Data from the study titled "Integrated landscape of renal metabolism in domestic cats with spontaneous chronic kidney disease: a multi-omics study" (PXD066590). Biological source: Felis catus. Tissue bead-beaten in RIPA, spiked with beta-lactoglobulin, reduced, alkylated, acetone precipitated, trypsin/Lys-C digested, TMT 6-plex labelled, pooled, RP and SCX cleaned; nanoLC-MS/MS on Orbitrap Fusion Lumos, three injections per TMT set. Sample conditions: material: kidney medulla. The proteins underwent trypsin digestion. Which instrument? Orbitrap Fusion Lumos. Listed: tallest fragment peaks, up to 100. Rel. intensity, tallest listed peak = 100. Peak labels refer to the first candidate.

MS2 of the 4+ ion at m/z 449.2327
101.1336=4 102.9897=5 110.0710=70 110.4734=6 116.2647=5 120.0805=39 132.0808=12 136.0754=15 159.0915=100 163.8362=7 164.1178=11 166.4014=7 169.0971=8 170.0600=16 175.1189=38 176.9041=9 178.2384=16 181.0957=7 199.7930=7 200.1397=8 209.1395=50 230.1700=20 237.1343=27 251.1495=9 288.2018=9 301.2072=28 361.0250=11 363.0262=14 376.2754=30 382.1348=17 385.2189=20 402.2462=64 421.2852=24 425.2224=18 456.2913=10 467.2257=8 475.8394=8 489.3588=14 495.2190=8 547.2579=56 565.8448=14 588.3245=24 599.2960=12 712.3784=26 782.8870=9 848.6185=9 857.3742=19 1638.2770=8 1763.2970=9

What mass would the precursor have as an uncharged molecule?
1792.902 Da, where the mass equals 4 times (m/z − 1.00728).

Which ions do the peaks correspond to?
175.1189: y1+ +R
288.2018: y2+ +I
402.2462: y3+ +N
588.3245: y4+ +W
237.1343: b2+ +HV
599.2960: b5+ +NTF
712.3784: b6+ +I
425.2224: b7++ +H
547.2579: b9++ +ED
385.2189: y3-NH3+
209.1395: a2+
251.1495: internal-IH
382.1348: internal-HED
495.2190: internal-IHED
110.0710: imm H
120.0805: imm F
159.0915: imm W

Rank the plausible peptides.
HVNTFIHEDIWNIR 99%

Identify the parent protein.
Ribonuclease 4 (RNASE4, A0ABI7XWQ2), residues 67 to 80.

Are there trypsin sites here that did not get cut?
No.